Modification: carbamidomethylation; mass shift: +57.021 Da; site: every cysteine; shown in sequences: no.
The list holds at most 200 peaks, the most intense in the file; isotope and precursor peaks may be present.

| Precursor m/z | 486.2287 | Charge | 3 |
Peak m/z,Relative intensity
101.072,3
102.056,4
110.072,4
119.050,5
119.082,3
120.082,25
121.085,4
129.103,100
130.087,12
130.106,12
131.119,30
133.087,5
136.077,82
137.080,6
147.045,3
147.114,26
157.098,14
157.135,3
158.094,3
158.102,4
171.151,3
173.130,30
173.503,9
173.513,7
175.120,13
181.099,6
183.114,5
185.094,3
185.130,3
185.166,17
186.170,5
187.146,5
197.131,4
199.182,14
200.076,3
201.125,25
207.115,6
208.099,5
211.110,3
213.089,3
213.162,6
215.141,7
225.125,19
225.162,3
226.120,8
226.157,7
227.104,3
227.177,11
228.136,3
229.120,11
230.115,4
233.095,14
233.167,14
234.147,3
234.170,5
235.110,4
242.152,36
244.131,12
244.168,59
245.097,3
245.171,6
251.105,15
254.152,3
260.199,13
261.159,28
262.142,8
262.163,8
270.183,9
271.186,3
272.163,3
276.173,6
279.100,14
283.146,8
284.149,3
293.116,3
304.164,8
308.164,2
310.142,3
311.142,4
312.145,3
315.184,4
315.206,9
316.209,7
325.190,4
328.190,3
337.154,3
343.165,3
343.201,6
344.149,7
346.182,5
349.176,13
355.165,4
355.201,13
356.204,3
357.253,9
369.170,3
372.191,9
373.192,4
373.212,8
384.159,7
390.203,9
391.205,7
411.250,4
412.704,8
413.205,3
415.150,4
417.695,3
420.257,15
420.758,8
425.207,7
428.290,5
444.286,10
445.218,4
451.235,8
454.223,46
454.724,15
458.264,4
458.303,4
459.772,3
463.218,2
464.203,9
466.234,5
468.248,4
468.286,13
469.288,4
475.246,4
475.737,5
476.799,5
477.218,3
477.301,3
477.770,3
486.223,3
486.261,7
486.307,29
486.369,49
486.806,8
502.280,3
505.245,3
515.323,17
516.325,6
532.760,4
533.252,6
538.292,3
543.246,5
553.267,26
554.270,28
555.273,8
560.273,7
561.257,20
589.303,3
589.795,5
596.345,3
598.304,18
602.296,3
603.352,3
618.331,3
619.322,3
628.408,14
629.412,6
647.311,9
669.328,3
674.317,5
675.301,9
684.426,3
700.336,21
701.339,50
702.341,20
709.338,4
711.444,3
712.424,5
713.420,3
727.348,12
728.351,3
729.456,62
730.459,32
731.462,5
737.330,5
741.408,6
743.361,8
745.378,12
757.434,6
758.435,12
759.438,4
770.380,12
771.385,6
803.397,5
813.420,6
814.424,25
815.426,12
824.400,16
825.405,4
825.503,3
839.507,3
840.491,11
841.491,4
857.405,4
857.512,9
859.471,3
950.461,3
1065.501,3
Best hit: YDLDFKNPN(deam)SDK
Estimated confidence: fairly high, 95%
Other candidates: none found
Calculated monoisotopic mass: 1455.6518 Da | Bond coverage: 11 of 11 | Protein: Enolase 1 (ENO1, P00924) | Species: Saccharomyces cerevisiae
Ions assigned:
| m/z | ion |
|---|---|
| 147.114 | y(1) |
| 262.142 | y(2) |
| 349.176 | y(3) |
| 464.203 | y(4) |
| 561.257 | y(5) |
| 675.301 | y(6) |
| 803.397 | y(7) |
| 950.461 | y(8) |
| 475.737 | y(8)²⁺ |
| 1065.501 | y(9) |
| 533.252 | y(9)²⁺ |
| 589.795 | y(10)²⁺ |
| 647.311 | y(11)²⁺ |
| 279.100 | b(2) |
| 129.103 | y(1)-H2O |
| 130.087 | y(1)-NH3 |
| 244.131 | y(2)-H2O |
| 543.246 | y(5)-H2O |
| 251.105 | a(2) |
| 120.082 | Imm-F |
| 136.077 | Imm-Y |
| 121.085 | Imm-F M+1 |
| 130.106 | y(1)-H2O M+1 |
| 137.080 | Imm-Y M+1 |

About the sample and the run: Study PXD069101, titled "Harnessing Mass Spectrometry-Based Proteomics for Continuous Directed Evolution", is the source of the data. Biological source: Saccharomyces cerevisiae. Recorded for this sample: method: nano C18 LC, Orbitrap Fusion DDA, label-free. Enzyme used for proteolysis: trypsin. The method of fragmentation was HCD.